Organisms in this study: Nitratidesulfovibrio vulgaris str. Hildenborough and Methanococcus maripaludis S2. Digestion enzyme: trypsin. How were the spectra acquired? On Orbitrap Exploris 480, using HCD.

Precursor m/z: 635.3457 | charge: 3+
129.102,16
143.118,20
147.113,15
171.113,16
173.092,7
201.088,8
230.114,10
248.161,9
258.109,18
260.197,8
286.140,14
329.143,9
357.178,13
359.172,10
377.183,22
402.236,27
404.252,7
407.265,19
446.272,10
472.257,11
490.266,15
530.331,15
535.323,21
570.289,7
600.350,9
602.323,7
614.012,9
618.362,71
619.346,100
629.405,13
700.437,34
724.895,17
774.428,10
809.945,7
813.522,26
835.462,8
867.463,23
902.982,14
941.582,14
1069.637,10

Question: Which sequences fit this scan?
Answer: VADAVAKQDDM(ox)KVIGVTK
Probability: 0.99
Close rivals: n/a

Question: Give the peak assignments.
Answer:
mz,ion
129.102,y1-H2O
143.118,a2
147.113,y1
171.113,b2
248.161,y2
258.109,internal-ADA
286.140,b3
357.178,b4
404.252,y4
446.272,y8(2+)
602.323,y17(3+)
614.012,parent-CH4SO(3+)
724.895,y13(2+)
774.428,y14(2+)
809.945,y15(2+)
835.462,y16-CH4SO(2+)
867.463,y16(2+)
902.982,y17(2+)